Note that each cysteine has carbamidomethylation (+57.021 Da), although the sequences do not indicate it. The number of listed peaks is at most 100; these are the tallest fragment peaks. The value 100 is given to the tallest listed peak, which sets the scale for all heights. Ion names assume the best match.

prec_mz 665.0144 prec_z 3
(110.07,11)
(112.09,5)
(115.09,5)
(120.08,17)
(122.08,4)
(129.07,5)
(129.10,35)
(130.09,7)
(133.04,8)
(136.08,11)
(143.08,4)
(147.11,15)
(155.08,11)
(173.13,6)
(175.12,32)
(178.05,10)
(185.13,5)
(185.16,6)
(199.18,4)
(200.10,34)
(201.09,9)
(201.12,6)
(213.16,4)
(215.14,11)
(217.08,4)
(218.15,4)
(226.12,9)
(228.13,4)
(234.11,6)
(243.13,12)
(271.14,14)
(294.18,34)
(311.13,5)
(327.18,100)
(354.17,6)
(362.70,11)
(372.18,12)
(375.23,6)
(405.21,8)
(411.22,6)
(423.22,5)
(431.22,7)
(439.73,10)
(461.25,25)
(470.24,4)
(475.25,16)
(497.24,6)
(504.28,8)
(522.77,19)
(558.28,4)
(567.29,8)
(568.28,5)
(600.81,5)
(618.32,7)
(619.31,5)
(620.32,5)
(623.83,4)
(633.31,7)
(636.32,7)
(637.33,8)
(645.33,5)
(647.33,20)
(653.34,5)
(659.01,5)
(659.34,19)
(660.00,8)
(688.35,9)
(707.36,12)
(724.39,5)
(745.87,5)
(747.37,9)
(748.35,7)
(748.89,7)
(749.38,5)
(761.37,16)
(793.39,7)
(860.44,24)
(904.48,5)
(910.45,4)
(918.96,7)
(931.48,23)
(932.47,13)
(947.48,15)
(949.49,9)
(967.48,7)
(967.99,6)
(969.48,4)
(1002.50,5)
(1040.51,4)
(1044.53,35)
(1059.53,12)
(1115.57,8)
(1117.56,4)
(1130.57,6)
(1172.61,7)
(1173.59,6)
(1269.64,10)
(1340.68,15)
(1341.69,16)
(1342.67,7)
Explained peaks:
112.09	Imm-R-NH3
129.07	int. AG
155.08	int. PG
173.13	int. SL-CO
175.12	y1
201.12	int. SL
215.14	int. LE-CO
226.12	int. PAG
243.13	int. LE
327.18	b6(2+)
362.70	b7(2+)
375.23	y3
411.22	b8(2+)
431.22	b9-NH3(2+)
439.73	b9(2+)
475.25	b10(2+)
504.28	y4
522.77	y9(2+)
558.28	y10(2+)
567.29	b12(2+)
618.32	y5
623.83	b13(2+)
636.32	b6-NH3
653.34	b6
659.01	precursor-H2O(3+)
659.34	precursor-NH3(3+)
688.35	b14(2+)
707.36	b7-NH3
724.39	b7
747.37	y6
748.35	y15-NH3(2+)
860.44	y7
910.45	y18-NH3(2+)
918.96	y18(2+)
931.48	b10-H2O
932.47	b10-NH3
947.48	y8
949.49	b10
1044.53	y9
1115.57	y10
1269.64	y12
1340.68	y13
1341.69	y13+i
Best hit: RRPAGDAPGAPSLENETVR, 0.99
Mods: none | Mass error: +3.8 ppm | Explained intensity: 52% | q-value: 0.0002

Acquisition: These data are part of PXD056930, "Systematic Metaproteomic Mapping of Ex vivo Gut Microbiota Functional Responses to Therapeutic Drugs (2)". Recorded for this sample: organism: human gut metagenome; material: feces (ex vivo cultured gut microbiota). The protease here was trypsin. Spectra were acquired by HCD fragmentation; the instrument was Orbitrap Exploris 480.